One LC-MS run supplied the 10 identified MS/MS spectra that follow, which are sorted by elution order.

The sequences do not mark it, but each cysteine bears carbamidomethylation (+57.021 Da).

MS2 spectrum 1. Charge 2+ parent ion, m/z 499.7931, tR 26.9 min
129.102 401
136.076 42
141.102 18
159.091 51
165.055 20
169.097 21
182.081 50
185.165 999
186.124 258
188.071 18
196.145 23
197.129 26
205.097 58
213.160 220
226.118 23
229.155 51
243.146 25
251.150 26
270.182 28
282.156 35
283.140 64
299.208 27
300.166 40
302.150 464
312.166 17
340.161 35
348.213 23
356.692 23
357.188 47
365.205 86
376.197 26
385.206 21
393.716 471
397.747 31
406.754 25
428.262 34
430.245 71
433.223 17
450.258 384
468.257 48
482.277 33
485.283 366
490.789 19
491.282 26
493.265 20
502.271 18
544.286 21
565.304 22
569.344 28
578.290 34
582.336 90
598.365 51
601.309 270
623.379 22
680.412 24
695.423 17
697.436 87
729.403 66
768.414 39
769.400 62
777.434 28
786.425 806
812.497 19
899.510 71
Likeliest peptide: VIGKGNKPW
Confidence: 99%
Share of listed intensity explained: 73%
Species: Homo sapiens
Order taken from the database: none
Peak identities: a(2) at 185.165 | y(7) at 786.425 | y(7)^2+ at 393.716 | y(2) at 302.150 | y(8)^2+ at 450.258 | y(5) at 601.309 | internal-GK at 186.124 | b(2) at 213.160 | b(7) at 697.436 | y(6)^2+ at 365.205 | y(8) at 899.510 | y(3) at 430.245 | y(6) at 729.403 | y(7)-17 at 769.400 | y(1) at 205.097 | imm. W at 159.091 | internal-GKGN at 357.188 | internal-KGN at 300.166 | internal-KGNK at 428.262 | b(8)^2+ at 397.747 | b(6) at 569.344 | b(3) at 270.182 | internal-IGK at 299.208 | precursor-17^2+ at 491.282 | internal-NK at 243.146 | b(7)-17 at 680.412 | y(6)-17^2+ at 356.692 | y(4) at 544.286 | y(7)-17^2+ at 385.206 | precursor-18^2+ at 490.789

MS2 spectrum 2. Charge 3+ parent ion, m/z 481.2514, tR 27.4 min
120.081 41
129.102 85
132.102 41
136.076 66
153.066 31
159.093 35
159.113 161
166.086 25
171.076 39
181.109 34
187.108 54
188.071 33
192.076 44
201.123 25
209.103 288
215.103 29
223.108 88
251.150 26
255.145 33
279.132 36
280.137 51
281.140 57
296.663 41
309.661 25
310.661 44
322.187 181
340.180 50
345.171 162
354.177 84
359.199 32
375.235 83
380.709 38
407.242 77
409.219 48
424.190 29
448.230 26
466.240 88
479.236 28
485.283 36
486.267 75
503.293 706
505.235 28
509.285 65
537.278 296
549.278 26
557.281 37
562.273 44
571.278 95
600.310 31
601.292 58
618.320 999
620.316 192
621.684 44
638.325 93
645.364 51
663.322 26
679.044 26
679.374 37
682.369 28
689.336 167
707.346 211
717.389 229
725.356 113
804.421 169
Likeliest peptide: AHISGATSVDQRSL
Confidence: 99%
Share of listed intensity explained: 73%
Species: Homo sapiens
Order taken from the database: A1-H2, R12-S13
Peak identities: y(5) at 618.320 | y(4) at 503.293 | b(6) at 537.278 | b(2) at 209.103 | y(6) at 717.389 | b(8)-18 at 707.346 | b(7)-18 at 620.316 | b(3) at 322.187 | y(7) at 804.421 | internal-SV-28 at 159.113 | b(8) at 725.356 | b(7) at 638.325 | b(5) at 466.240 | b(8)-18^2+ at 354.177 | y(3) at 375.235 | y(4)-17 at 486.267 | a(6) at 509.285 | y(5)-17 at 601.292 | internal-SV at 187.108 | b(4) at 409.219 | b(7)-18^2+ at 310.661 | y(1) at 132.102 | y(4)-18 at 485.283 | a(2) at 181.109 | y(6)^2+ at 359.199 | y(5)-18 at 600.310 | internal-VD at 215.103 | internal-HI at 251.150 | b(5)-18 at 448.230 | y(2)-18 at 201.123 | y(5)^2+ at 309.661

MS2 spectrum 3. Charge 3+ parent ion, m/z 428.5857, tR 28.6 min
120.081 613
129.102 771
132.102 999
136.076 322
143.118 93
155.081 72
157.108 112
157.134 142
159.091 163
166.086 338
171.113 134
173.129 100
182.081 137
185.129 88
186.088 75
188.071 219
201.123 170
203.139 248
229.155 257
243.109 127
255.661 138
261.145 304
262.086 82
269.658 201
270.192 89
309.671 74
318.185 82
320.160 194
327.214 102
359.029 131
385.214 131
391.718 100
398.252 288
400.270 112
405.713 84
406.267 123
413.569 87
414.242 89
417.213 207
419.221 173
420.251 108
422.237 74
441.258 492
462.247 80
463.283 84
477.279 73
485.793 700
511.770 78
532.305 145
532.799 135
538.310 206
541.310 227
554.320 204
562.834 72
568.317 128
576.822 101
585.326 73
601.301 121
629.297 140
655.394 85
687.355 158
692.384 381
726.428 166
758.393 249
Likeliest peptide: RIQKEALGGQAL
Confidence: 99%
Share of listed intensity explained: 27%
Species: Homo sapiens
Order taken from the database: R1-I2
Peak identities: y(1) at 132.102 | b(3) at 398.252 | y(8) at 758.393 | y(2) at 203.139 | b(10)^2+ at 541.310 | b(6) at 726.428 | b(10)-18^2+ at 532.305 | b(10)-17^2+ at 532.799 | b(11)-17^2+ at 568.317 | internal-GGQ at 243.109 | b(7)^2+ at 420.251 | b(11)^2+ at 576.822 | b(2) at 270.192 | y(2)-18 at 185.129 | b(5) at 655.394 | b(9)^2+ at 477.279
Apparently also in the isolation window: VARNPPGF (2+, m/z 429.24): y(1) at 166.086 | b(2) at 171.113 | y(3) at 320.160 | b(3) at 327.214 | y(4) at 417.213 | b(4) at 441.258 | b(5) at 538.310 | y(6) at 687.355 | b(7) at 692.384

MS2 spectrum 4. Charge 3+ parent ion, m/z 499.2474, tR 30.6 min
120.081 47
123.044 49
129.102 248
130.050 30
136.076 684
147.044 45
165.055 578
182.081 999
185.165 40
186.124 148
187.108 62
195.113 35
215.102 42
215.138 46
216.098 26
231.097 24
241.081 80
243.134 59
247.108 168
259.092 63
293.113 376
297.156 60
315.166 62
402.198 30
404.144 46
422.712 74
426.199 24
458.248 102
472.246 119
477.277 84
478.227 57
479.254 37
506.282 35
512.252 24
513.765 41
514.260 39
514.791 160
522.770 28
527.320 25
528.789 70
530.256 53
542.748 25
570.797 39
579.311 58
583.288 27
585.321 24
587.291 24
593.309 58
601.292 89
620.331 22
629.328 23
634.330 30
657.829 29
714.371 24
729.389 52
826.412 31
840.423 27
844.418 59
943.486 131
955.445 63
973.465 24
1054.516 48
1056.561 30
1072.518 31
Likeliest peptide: GKESQAKDVIEEY
Confidence: 99%
Share of listed intensity explained: 60%
Species: Homo sapiens
Order taken from the database: G1-K2
Peak identities: y(1) at 182.081 | imm. Y at 136.076 | y(2)-18 at 293.113 | b(2) at 186.124 | b(9) at 943.486 | b(9)^2+ at 472.246 | b(6) at 601.292 | internal-EE-18 at 241.081 | b(8)^2+ at 422.712 | b(10)^2+ at 528.789 | internal-EE at 259.092 | internal-DV-28 at 187.108 | b(3) at 315.166 | b(3)-18 at 297.156 | internal-IE at 243.134 | b(8) at 844.418 | b(11)^2+ at 593.309 | b(5) at 530.256 | b(7) at 729.389 | internal-IE-28 at 215.138 | internal-DV at 215.102 | b(8)-18 at 826.412 | b(4) at 402.198 | b(10) at 1056.561 | b(12)^2+ at 657.829 | b(6)-18 at 583.288 | internal-SQ at 216.098 | internal-EE-28 at 231.097

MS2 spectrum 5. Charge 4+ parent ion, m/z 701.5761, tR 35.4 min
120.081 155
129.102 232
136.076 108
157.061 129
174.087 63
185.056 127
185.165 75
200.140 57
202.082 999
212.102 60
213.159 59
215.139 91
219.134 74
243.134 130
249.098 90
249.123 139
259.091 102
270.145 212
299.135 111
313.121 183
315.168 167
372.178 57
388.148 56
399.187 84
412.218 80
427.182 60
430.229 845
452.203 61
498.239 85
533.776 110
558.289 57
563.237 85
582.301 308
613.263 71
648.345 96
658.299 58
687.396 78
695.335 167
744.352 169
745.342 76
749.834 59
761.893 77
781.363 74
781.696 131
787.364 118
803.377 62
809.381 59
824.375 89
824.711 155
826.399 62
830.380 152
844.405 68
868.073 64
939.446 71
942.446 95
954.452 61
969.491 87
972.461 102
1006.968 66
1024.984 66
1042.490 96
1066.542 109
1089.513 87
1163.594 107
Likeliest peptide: SNIEEFAEGSKINASKNQQDDGKM(ox)F
Confidence: 90%
Share of listed intensity explained: 38%
Species: Homo sapiens
Order taken from the database: S1-N2, G9-I12, N13-D20, G22-K23, M24-F25
Peak identities: b(2) at 202.082 | y(2) at 313.121 | y(20)^3+ at 744.352 | b(3) at 315.168 | y(19)^3+ at 695.335 | imm. F at 120.081 | y(22)^3+ at 830.380 | y(2)-64 at 249.123 | b(2)-17 at 185.056 | y(21)^3+ at 787.364 | y(19)^2+ at 1042.490 | y(17)^2+ at 942.446 | y(4) at 498.239 | y(5) at 613.263 | y(18)^2+ at 1006.968 | y(23)^3+ at 868.073 | a(2) at 174.087 | b(4)-17 at 427.182 | y(13)^2+ at 749.834 | internal-IEE at 372.178

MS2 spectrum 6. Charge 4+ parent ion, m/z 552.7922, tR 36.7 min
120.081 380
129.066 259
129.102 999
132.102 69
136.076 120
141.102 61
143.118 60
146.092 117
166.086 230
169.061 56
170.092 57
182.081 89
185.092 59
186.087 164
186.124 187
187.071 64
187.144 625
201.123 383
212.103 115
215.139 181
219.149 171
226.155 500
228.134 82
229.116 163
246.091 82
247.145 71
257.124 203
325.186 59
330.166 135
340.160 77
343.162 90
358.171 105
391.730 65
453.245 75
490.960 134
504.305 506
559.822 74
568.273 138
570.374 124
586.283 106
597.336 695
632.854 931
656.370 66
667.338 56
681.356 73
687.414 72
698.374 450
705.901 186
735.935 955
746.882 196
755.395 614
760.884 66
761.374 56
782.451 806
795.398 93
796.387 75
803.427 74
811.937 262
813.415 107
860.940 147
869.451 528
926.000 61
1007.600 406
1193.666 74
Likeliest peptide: AGQTLDINMAGEPKPDRPKGL
Confidence: 99%
Share of listed intensity explained: 71%
Species: Homo sapiens
Order taken from the database: A1-G2, G11-E12, P13-K14, P15-D16, R17-G20
Peak identities: y(12)^2+ at 632.854 | y(7) at 782.451 | y(11)^2+ at 597.336 | internal-TL-28 at 187.144 | y(14)^2+ at 755.395 | y(16)^2+ at 869.451 | y(9)^2+ at 504.305 | internal-PK at 226.155 | y(13)^2+ at 698.374 | y(9) at 1007.600 | internal-LD-28 at 201.123 | y(15)^2+ at 811.937 | b(2) at 129.066 | b(3) at 257.124 | y(14)-17^2+ at 746.882 | internal-KG at 186.124 | internal-TL at 215.139 | internal-GQ at 186.087 | internal-LD at 229.116 | y(16)-17^2+ at 860.940 | b(6)-18 at 568.273 | internal-TLD at 330.166 | y(5) at 570.374 | b(8) at 813.415 | b(6) at 586.283 | b(4) at 358.171 | b(8)-18 at 795.398 | internal-DIN at 343.162 | internal-NM at 246.091 | internal-IN at 228.134 | b(4)-18 at 340.160 | b(8)-17 at 796.387 | b(5)-18 at 453.245 | y(10)-18^2+ at 559.822 | y(11) at 1193.666 | y(15)-17^2+ at 803.427 | b(7)-18 at 681.356 | y(1) at 132.102 | y(7)^2+ at 391.730 | internal-GE at 187.071 | y(17)^2+ at 926.000 | internal-GE-18 at 169.061

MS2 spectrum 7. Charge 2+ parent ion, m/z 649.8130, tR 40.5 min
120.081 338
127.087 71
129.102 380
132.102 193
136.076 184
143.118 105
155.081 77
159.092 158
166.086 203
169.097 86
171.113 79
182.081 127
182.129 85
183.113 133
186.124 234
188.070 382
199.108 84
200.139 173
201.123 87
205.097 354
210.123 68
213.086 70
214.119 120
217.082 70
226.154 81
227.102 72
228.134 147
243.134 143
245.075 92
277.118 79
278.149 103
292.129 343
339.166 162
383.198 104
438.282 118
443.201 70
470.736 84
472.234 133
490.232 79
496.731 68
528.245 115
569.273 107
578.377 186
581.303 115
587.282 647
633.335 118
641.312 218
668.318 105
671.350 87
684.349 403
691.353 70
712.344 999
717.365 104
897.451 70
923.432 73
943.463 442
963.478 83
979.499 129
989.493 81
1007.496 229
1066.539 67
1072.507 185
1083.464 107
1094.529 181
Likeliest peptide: RPEPTMPPTSW
Confidence: 99%
Share of listed intensity explained: 37%
Species: Homo sapiens
Order taken from the database: R1-T5, P8-T9
Peak identities: b(6) at 712.344 | y(5) at 587.282 | a(6) at 684.349 | y(1) at 205.097 | y(2) at 292.129 | b(9) at 1007.496 | b(10) at 1094.529 | imm. W at 159.092 | a(9) at 979.499 | b(5) at 581.303 | y(5)-18 at 569.273 | b(9)-18 at 989.493 | y(4) at 490.232 | a(10) at 1066.539

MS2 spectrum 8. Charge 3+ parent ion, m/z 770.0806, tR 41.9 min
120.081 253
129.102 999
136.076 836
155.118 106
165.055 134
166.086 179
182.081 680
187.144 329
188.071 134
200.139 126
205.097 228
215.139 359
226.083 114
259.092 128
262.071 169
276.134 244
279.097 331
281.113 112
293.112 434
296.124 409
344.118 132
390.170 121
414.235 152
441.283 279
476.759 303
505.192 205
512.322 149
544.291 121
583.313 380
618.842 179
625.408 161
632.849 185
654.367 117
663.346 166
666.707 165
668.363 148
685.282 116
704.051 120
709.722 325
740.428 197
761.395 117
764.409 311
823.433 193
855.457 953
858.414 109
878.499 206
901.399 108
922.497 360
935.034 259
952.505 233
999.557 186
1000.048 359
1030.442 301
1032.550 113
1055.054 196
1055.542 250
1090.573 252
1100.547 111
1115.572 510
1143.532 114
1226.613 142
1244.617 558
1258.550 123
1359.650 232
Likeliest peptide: KAALSEEELEKKSKAIIEEY
Confidence: 90%
Share of listed intensity explained: 28%
Species: Homo sapiens
Order taken from the database: A3-E8, L9-E10, S13-I16
Peak identities: imm. Y at 136.076 | y(1) at 182.081 | y(2)-18 at 293.112 | b(6)-17 at 583.313 | precursor-17^3+ at 764.409 | y(8)^2+ at 476.759 | b(17)^2+ at 935.034 | y(19)^2+ at 1090.573 | y(8) at 952.505 | b(16)^2+ at 878.499 | y(18)^2+ at 1055.054 | b(18)^2+ at 999.557 | b(2) at 200.139 | b(10) at 1100.547 | b(8) at 858.414
Apparently also in the isolation window: KGVGVALDDPYENY (2+, m/z 770.37): y(2) at 296.124 | b(5) at 441.283 | b(6) at 512.322 | b(7) at 625.408 | y(5) at 685.282 | b(8) at 740.428 | b(9) at 855.457 | b(11) at 1115.572 | b(12) at 1244.617

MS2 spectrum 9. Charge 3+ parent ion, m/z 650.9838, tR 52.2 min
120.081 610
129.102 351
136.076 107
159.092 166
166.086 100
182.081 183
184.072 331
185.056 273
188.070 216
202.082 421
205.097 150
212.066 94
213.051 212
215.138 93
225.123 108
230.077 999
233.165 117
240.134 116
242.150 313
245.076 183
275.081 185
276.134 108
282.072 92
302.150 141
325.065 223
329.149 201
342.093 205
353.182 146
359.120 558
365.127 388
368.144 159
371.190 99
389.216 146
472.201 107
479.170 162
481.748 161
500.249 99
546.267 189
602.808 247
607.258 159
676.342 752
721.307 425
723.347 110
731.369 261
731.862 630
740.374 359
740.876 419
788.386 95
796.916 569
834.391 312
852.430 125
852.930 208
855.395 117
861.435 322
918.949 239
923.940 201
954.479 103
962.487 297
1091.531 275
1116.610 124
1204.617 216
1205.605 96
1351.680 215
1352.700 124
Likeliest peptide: NDELQFLEKINKNCW
Confidence: 99%
Share of listed intensity explained: 74%
Species: Homo sapiens
Order taken from the database: N11-K12
Peak identities: b(2) at 230.077 | y(10)^2+ at 676.342 | y(11)-17^2+ at 731.862 | imm. F at 120.081 | y(12)^2+ at 796.916 | b(3) at 359.120 | y(5) at 721.307 | a(2) at 202.082 | y(11)^2+ iso1 at 740.876 | y(2) at 365.127 | y(11)^2+ at 740.374 | y(13)^2+ at 861.435 | internal-LQ at 242.150 | y(6) at 834.391 | y(7) at 962.487 | y(8) at 1091.531 | y(11)-18^2+ at 731.369 | y(9)^2+ at 602.808 | y(14)^2+ at 918.949 | y(9) at 1204.617 | y(10) at 1351.680 | b(2)-17 at 213.051 | y(13)-17^2+ at 852.930 | b(3)-17 at 342.093 | y(8)^2+ at 546.267 | internal-NC at 275.081 | internal-DE at 245.076 | imm. W at 159.092 | y(3) at 479.170 | y(7)^2+ at 481.748 | y(1) at 205.097 | internal-ELQ-18 at 353.182 | internal-LQF at 389.216 | y(13)-18^2+ at 852.430 | internal-QF at 276.134 | b(4) at 472.201 | internal-ELQ at 371.190 | b(2)-18 at 212.066

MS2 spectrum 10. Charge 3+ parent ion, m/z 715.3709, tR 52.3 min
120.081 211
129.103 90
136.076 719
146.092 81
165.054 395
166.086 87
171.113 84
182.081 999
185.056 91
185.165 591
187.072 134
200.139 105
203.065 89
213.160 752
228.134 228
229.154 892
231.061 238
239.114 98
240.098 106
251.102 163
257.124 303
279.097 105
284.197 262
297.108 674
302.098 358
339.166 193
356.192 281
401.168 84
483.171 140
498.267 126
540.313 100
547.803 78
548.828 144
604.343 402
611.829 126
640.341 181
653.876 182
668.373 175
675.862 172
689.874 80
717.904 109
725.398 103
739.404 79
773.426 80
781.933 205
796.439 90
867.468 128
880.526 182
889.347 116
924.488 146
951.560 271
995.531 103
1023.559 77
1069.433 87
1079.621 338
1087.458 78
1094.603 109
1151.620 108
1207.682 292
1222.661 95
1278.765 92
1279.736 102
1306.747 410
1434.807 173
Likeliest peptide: VLAPTRELAQQVQQVADDY
Confidence: 99%
Share of listed intensity explained: 65%
Species: Homo sapiens
Order taken from the database: V1-L2, P4-L8, A16-D17
Peak identities: y(1) at 182.081 | b(2) at 213.160 | imm. Y at 136.076 | y(2) at 297.108 | a(2) at 185.165 | b(12) at 1306.747 | b(11)^2+ at 604.343 | internal-ADD at 302.098 | b(10) at 1079.621 | internal-QQ at 257.124 | b(11) at 1207.682 | internal-QQV at 356.192 | b(9) at 951.560 | b(3) at 284.197 | internal-DD at 231.061 | internal-QV at 228.134 | b(14)^2+ at 781.933 | b(12)^2+ at 653.876 | b(8) at 880.526 | internal-PTRELA at 668.373 | b(13) at 1434.807 | y(4) at 483.171 | internal-AD at 187.072 | b(13)^2+ at 717.904 | internal-QV-28 at 200.139 | y(2)-18 at 279.097 | b(10)^2+ at 540.313 | internal-DD-28 at 203.065 | internal-VADD at 401.168 | internal-VA at 171.113 | b(14)-17^2+ at 773.426

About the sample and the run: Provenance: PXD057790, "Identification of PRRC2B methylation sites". The specimen is from Homo sapiens. Sample conditions: strain: HEK 293T; extract: chymotrypsin digest. Protein cleavage by chymotrypsin. Fragmentation by HCD; spectra measured on Q Exactive.